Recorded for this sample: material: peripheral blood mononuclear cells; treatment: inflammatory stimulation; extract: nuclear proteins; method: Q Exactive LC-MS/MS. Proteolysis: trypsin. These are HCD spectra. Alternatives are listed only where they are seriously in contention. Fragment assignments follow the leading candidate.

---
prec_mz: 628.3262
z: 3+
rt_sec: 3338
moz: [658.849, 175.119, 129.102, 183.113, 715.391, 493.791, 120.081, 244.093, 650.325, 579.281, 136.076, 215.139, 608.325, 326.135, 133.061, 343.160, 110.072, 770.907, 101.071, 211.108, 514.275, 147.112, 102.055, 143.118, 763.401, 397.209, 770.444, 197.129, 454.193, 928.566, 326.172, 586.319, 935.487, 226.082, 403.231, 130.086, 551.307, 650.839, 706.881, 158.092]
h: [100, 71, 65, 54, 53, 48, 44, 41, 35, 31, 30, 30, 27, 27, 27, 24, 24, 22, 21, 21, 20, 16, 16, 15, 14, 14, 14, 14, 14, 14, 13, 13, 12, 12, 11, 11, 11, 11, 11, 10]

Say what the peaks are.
{"175.119": "y1 +R", "403.231": "y3 +VE", "493.791": "y8^2", "551.307": "y9^2 +D", "608.325": "y10^2 +N", "658.849": "y11^2 +T", "715.391": "y12^2 +L", "211.108": "b2 +(-17.03)-QV", "326.135": "b3 +D", "454.193": "b4 +Q", "158.092": "y1-NH3", "706.881": "y12-NH3^2", "770.907": "y13-NH3^2", "183.113": "a2", "197.129": "int(LT-H2O)", "215.139": "int(LT)", "244.093": "int(DQ)", "343.160": "int(VDQ)", "101.071": "imm Q", "102.055": "imm E"}

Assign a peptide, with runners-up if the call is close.
(-17.03)-QVDQLTNDKARVEVER
Conf.: 99%

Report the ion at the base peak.
The m/z 658.849 peak is y11^2, meaning the last 11 residues (TNDKARVEVER), charge 2+.

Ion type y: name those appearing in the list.
y1, y3, y8, y9, y10, y11 and y12.